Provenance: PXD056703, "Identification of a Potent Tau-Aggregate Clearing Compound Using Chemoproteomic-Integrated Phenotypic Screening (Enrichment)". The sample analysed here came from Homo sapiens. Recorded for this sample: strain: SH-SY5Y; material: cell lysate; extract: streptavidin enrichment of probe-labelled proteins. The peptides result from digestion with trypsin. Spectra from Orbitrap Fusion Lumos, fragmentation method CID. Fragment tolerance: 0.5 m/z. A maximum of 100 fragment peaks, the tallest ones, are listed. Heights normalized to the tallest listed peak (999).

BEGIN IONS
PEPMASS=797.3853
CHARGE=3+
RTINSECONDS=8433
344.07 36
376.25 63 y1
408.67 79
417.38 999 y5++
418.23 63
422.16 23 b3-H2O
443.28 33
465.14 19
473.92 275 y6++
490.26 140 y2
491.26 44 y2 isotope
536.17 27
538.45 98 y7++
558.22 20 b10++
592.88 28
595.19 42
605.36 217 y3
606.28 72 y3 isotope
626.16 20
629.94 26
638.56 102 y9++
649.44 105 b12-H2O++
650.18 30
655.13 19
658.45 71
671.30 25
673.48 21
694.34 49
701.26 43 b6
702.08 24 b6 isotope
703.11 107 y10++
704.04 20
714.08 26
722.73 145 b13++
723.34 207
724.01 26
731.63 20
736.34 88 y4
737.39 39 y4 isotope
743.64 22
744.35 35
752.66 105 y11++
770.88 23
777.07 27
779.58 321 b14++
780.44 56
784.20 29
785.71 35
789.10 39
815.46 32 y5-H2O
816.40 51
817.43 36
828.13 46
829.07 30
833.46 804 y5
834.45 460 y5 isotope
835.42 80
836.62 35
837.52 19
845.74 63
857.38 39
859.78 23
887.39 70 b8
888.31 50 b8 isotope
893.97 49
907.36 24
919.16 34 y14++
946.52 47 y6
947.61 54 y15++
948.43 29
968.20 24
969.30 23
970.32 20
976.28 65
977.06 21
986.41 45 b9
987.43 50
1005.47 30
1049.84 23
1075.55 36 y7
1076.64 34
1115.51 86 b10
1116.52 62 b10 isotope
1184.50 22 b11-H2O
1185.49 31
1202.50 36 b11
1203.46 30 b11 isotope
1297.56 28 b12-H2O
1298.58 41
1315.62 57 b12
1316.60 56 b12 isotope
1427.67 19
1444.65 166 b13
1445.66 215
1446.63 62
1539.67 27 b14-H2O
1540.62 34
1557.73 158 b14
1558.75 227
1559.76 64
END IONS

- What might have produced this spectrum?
  1. EYFGGFGEVESIELPMDNK(tmt) (confidence 0.99)